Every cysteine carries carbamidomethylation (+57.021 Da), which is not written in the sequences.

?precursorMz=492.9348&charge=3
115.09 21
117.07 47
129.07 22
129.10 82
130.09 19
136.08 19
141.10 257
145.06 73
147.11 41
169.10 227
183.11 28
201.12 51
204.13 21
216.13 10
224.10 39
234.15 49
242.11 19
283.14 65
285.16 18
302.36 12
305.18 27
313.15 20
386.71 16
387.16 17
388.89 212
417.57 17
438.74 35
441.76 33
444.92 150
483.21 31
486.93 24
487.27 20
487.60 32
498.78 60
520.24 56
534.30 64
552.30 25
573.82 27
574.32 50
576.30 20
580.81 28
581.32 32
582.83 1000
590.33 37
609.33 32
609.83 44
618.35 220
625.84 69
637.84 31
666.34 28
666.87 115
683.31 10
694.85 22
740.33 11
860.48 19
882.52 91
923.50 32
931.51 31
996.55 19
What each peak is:
582.83 → y12^2
141.10 → PA-CO internal
169.10 → PA internal
618.35 → y13^2
444.92 → y14^3
666.87 → y14^2
882.52 → y9
129.10 → y1-H2O
145.06 → b2
283.14 → PAN internal
534.30 → y11^2
498.78 → y10^2
574.32 → y12-NH3^2
234.15 → y2
117.07 → a2
609.83 → y13-NH3^2
147.11 → y1
224.10 → b3-H2O
441.76 → y9^2
573.82 → y12-H2O^2
305.18 → y3
486.93 → p-H2O^3
313.15 → b4
996.55 → y10
242.11 → b3
130.09 → y1-NH3
285.16 → a4
216.13 → y2-H2O
Best candidate: GSPAPANPGRAPVASK (99%)
Mods: none
Chemical formula: C63H105N21O20
Theoretical neutral mass: 1475.7845 Da
Precursor mass error: -1.3 ppm
Bonds covered: 9 of 15
Source protein: Ribosomal protein S6 kinase alpha-4 (RPS6KA4, O75676)
Position in protein: 744-759
Residues whose order the peaks leave open: G1-S2, P8-V13

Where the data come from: Sample organism: Homo sapiens. Sample conditions: material: cultured breast cancer cells. Cleavage enzyme: trypsin. Acquired with HCD fragmentation.